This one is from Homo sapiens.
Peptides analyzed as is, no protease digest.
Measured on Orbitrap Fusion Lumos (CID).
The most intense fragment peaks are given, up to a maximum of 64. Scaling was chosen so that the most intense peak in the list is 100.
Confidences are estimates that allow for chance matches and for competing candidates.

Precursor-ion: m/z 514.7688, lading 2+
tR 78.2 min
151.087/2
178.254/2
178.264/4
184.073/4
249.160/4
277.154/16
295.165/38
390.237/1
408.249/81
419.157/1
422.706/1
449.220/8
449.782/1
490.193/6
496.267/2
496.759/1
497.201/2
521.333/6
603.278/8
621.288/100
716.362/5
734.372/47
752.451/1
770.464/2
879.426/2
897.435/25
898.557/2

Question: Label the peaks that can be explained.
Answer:
mz,ion
295.165,y2
408.249,y3
521.333,y4
621.288,b6
734.372,b7
897.435,b8
277.154,y2-H2O
390.237,y3-H2O
419.157,b4-H2O
490.193,b5-H2O
603.278,b6-H2O
716.362,b7-H2O
879.426,b8-H2O

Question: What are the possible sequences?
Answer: YGTDAIIYL, 99%

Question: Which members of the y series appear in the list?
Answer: y2, y3 and y4.

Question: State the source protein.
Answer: [Pyruvate dehydrogenase (acetyl-transferring)] kinase isozyme 4, mitochondrial (PDK4, Q16654), residues 356 to 364.

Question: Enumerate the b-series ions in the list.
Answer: b6, b7 and b8.

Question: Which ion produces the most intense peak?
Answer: The ion observed at m/z 621.288 is b6. It represents the first 6 residues (YGTDAI), charge 1+.